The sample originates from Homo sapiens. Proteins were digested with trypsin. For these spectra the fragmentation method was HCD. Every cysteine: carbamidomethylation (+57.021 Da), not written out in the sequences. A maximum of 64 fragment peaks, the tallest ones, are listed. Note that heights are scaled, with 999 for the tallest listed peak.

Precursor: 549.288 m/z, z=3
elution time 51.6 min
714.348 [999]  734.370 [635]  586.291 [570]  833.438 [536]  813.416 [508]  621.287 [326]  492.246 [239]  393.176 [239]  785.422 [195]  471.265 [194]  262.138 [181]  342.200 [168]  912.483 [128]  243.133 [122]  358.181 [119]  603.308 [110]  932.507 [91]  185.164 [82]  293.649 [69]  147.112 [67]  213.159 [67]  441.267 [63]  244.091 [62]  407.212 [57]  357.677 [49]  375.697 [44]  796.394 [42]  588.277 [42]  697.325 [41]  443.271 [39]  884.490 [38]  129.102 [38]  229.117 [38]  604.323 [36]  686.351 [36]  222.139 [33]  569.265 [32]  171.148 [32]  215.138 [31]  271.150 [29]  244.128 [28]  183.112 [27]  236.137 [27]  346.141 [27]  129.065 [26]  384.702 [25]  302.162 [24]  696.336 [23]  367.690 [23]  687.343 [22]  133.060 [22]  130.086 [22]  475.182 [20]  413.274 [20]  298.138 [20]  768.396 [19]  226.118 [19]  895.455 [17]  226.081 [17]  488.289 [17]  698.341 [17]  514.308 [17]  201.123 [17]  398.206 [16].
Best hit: RNSLDQVVLEVMDK - almost certain
Molecular formula: C69H120N20O24S
Monoisotopic mass: 1644.8505 Da
Matched intensity: 92%
Protein match: Protein TESPA1 (TESPA1, A2RU30)
Location: 309-322
Taxon: Homo sapiens
Precursor neutral mass: 1644.842 Da
Fragment ions:
y1 147.112
y2 262.138
y3 393.176
y4 492.246
y5 621.287
y6 734.370
y6(2+) 367.690
y7 833.438
y8 932.507
b2 271.150
b3 358.181
b4 471.265
b4(2+) 236.137
b5 586.291
b5(2+) 293.649
b6 714.348
b6(2+) 357.677
b7 813.416
b7(2+) 407.212
b8 912.483
y1-H2O 129.102
y1-NH3 130.086
y2-H2O 244.128
b5-NH3 569.265
b6-H2O 696.336
b6-NH3 697.325
b7-NH3 796.394
b7-H2O(2+) 398.206
b8-NH3 895.455
a4 443.271
a6 686.351
a7 785.422
a8 884.490
SL-H2O internal 183.112
VL-CO internal 185.164
SL internal 201.123
VL internal 213.159
LE-CO internal 215.138
LD internal 229.117
LE internal 243.133
DQ internal 244.091
VLE internal 342.200
VMD internal 346.141
VVLE internal 441.267
EVMD internal 475.182